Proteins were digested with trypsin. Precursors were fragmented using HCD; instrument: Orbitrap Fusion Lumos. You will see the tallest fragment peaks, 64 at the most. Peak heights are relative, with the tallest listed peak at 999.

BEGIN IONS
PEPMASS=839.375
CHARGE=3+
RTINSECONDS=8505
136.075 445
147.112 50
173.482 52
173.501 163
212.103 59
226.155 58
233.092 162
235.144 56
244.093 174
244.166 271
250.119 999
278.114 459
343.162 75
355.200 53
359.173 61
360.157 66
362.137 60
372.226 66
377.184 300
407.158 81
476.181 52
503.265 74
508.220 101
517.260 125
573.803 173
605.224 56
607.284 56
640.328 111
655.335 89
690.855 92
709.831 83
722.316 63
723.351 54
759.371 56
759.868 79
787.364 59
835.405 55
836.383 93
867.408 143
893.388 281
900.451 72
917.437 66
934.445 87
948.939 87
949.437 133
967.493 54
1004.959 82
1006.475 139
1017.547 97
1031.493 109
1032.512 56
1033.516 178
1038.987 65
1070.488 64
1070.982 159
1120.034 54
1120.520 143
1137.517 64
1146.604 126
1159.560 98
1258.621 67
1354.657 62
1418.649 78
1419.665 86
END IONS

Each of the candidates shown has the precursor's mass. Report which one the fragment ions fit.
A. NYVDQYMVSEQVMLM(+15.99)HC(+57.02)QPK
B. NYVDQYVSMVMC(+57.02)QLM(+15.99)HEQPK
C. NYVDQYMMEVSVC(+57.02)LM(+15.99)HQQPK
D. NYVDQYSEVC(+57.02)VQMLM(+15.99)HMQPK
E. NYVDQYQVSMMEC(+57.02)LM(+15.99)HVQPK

D.

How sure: very high, 99%
Peak annotations:
147.11 → y1
244.17 → y2
372.23 → y3
503.27 → y4
640.33 → y5
787.36 → y6
900.45 → y7
1031.49 → y8
1159.56 → y9
1258.62 → y10
1418.65 → y11
709.83 → y11++
759.37 → y12++
867.41 → y14++
948.94 → y15++
1070.49 → y17++
1120.03 → y18++
278.11 → b2
377.18 → b3
226.16 → y2-H2O
355.20 → y3-NH3
967.49 → y8-CH4SO
1354.66 → y11-CH4SO
835.41 → y14-CH4SO++
359.17 → b3-H2O
360.16 → b3-NH3
250.12 → a2
244.09 → int(DQ)
343.16 → int(VDQ)
407.16 → int(DQY)
476.18 → int(SEVC(+57.02))
136.08 → imm Y
759.87 → y12++ M+1
949.44 → y15++ M+1
1070.98 → y17++ M+1